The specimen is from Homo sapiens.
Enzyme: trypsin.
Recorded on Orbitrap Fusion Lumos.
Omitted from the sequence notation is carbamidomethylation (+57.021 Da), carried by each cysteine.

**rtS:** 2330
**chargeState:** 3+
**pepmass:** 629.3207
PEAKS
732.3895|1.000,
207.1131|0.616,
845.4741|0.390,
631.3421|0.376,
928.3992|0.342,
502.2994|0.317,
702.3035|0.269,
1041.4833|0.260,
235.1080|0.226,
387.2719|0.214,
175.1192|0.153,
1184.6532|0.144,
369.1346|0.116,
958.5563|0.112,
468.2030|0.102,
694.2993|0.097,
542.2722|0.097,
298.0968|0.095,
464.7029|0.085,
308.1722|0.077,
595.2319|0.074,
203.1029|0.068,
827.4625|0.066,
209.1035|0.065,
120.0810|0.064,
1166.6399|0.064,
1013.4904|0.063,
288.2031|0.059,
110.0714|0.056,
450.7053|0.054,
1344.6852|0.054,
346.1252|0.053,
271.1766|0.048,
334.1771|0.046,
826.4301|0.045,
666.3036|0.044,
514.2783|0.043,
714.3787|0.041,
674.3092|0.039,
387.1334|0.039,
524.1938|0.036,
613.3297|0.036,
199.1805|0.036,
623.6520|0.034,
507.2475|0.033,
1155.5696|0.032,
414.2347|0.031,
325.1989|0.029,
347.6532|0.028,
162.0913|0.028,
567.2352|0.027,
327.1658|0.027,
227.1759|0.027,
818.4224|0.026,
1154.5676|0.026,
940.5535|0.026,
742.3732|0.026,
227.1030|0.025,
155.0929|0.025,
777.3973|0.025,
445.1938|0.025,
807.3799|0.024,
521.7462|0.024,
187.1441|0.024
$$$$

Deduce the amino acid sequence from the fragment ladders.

Neutral mass 1884.940 Da (precursor m/z 629.3207, 3+).

The y-ion series, read from the C-terminus, with a start of 19.018 (water plus a proton):
y1 175.1192: +156.1014 = R
y2 288.2031: +113.0839 = L/I
y3 387.2719: +99.0688 = V
y4 502.2994: +115.0275 = D
y5 631.3421: +129.0427 = E
y6 732.3895: +101.0474 = T
y7 845.4741: +113.0846 = L/I
y8 958.5563: +113.0822 = L/I
y10 1184.6532: +226.0969 = a gap that could be E + P
y11 1344.6852: +160.0320 = C(+57.02)
Last y -> MH+ (whole peptide): 541.26 = unidentified residues

Starting from a proton (1.007), the b series reads from the N-terminus:
b2 235.1080: +234.1007 = a gap that could be A + Y, or F + S, or H + P
b3 334.1771: +99.0691 = V
b5 542.2722: +208.0951 = a gap that could be A + H
b6 702.3035: +160.0313 = C(+57.02)
b8 928.3992: +226.0957 = a gap that could be E + P
b9 1041.4833: +113.0841 = L/I
b10 1154.5676: +113.0843 = L/I

What the steps support is [234.1007 Da]V[208.0951 Da]C[226.0957 Da]LLTEDVLR; they leave the rest open. Any L could be I.

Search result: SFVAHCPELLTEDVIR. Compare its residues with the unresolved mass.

SF weighs 234.100, for the gap of 234.1007.
AH weighs 208.096, for the gap of 208.0951.
PE weighs 226.095, for the gap of 226.0957.
The peptide's calculated mass is 1884.940 Da.

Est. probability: 99%
Matched peaks: 732.3895 = y_6+, 207.1131 = a_2+, 845.4741 = y_7+, 631.3421 = y_5+, 928.3992 = b_8+, 502.2994 = y_4+, 702.3035 = b_6+, 1041.4833 = b_9+, 235.1080 = b_2+, 387.2719 = y_3+, 175.1192 = y_1+, 1184.6532 = y_10+, 369.1346 = int(AHC), 958.5563 = y_8+, 468.2030 = int(VAHC), 542.2722 = b_5+, 298.0968 = int(HC), 464.7029 = b_8++, 308.1722 = int(VAH), 827.4625 = y_7-H2O+, 209.1035 = int(AH), 120.0810 = F immonium, 1166.6399 = y_10-H2O+, 1013.4904 = a_9+, 288.2031 = y_2+, 110.0714 = H immonium, 1344.6852 = y_11+, 346.1252 = int(TED), 271.1766 = y_2-NH3+, 334.1771 = b_3+, 826.4301 = y_14++, 514.2783 = a_5+, 714.3787 = y_6-H2O+, 674.3092 = a_6+, 387.1334 = int(CPE), 524.1938 = int(HCPE), 613.3297 = y_5-H2O+, 199.1805 = int(LL-CO), 623.6520 = parent-NH3+++, 1155.5696 = b_10+ isotope, 414.2347 = y_7-H2O++, 227.1759 = int(LL), 1154.5676 = b_10+, 940.5535 = y_8-H2O+, 227.1030 = int(PE), 445.1938 = int(TEDV)